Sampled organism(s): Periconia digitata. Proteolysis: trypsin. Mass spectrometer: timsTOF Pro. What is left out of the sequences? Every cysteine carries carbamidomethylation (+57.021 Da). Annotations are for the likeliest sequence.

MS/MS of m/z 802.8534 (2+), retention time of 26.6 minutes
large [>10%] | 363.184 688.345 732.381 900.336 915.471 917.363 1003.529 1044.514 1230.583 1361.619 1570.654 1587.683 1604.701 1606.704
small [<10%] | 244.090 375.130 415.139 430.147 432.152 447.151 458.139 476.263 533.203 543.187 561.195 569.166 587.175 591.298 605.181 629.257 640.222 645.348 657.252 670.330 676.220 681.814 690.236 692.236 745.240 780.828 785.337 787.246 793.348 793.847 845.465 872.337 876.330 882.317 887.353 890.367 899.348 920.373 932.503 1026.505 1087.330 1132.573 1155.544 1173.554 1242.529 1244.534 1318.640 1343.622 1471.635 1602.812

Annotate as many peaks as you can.
mz,ion
363.184,y3
476.263,y4
591.298,y5
688.345,y6
915.471,y8
1044.514,y9
1173.554,y10
1230.583,y11
1361.619,y12
244.090,b2
375.130,b3
432.152,b4
561.195,b5
690.236,b6
917.363,b8
1242.529,b11
670.330,y6-H2O
1026.505,y9-H2O
1155.544,y10-H2O
1343.622,y12-H2O
543.187,b5-H2O
787.246,b7-NH3
899.348,b8-H2O
900.336,b8-NH3
533.203,a5
793.847,p-H2O++
1604.701,p
447.151,int MGEE

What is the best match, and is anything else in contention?
DQMGEENLPDISEK
Probability: 99%
Competing matches: none

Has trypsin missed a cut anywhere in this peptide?
No missed cleavages.

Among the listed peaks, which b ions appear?
b2, b3, b4, b5, b6, b8 and b11.

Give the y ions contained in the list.
y3, y4, y5, y6, y8, y9, y10, y11 and y12.

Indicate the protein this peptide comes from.
Actin cytoskeleton-regulatory complex protein SLA1 (PDIGIT_LOCUS5138, A0A9W4XHH1), residues 649 to 662.